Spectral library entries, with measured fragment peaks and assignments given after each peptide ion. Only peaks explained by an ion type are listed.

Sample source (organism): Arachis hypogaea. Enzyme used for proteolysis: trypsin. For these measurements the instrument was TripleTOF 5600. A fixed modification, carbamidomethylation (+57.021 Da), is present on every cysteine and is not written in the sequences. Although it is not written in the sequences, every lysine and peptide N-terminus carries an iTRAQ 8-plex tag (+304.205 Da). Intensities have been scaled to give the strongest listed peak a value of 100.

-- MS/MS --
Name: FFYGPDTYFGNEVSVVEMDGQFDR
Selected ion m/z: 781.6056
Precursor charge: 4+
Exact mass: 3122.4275
# Ion m/z,Relative,Ion
244.092,28,int. NE
301.116,43,int. GNE
305.215,44,cleaved tag
420.188,28,y3-NH3
424.288,27,a1
437.216,38,y3
452.280,100,b1
599.342,89,b2
622.300,91,y5
734.422,34,a3
737.309,64,y6
762.416,27,b3
819.441,55,b4
868.358,32,y7
997.412,95,y8
1096.466,25,y9
1132.554,34,b7
1282.550,29,y11
1295.629,32,b8
Probability: 99%

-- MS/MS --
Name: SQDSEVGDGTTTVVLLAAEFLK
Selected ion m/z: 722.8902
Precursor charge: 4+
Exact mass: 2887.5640
# Ion m/z,Relative,Ion
305.210,18,cleaved tag
451.316,66,y1
520.304,14,b2
564.403,30,y2
635.321,28,b3
704.346,16,b4-H2O
711.466,19,y3
840.509,15,y4
851.393,100,b5
911.540,22,y5
950.489,13,b6
982.568,20,y6
1007.492,23,b7
1208.739,12,y8
Probability: 99%

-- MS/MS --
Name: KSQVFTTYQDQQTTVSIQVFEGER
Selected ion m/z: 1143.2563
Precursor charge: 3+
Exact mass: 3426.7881
# Ion m/z,Relative,Ion
175.118,49,y1
361.184,57,y3
476.802,31,b3++
490.223,21,y4
637.286,59,y5
691.913,23,b7-H2O++
700.924,21,b7++
864.410,23,y7
952.599,34,b3
968.019,25,b11++
1051.662,44,b4
1064.518,100,y9
1163.582,23,y10
1198.725,26,b5
1264.668,28,y11
1365.714,44,y12
1493.725,21,y13
1545.856,56,b8-H2O
Probability: 99%